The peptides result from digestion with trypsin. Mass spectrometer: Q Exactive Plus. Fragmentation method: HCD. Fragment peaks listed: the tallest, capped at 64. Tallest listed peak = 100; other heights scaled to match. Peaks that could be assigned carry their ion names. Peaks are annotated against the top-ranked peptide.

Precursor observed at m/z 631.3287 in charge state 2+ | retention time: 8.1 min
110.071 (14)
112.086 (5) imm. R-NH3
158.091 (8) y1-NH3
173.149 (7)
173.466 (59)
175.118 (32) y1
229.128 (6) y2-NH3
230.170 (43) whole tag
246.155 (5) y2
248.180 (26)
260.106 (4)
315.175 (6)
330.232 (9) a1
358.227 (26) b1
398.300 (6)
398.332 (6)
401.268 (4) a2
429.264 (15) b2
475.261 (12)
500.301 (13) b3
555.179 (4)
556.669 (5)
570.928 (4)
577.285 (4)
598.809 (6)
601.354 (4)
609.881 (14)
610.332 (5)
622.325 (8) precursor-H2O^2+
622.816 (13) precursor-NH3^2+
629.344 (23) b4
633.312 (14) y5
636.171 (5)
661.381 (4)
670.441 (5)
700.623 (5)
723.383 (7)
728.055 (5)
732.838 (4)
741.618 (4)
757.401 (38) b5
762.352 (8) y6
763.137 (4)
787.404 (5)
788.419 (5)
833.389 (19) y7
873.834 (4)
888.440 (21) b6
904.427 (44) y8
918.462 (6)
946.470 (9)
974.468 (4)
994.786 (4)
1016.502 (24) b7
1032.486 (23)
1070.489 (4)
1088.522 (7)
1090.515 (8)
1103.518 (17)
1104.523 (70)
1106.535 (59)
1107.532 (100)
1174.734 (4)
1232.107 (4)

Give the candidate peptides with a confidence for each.
1. (tmt)-QAAEQMQAR	99%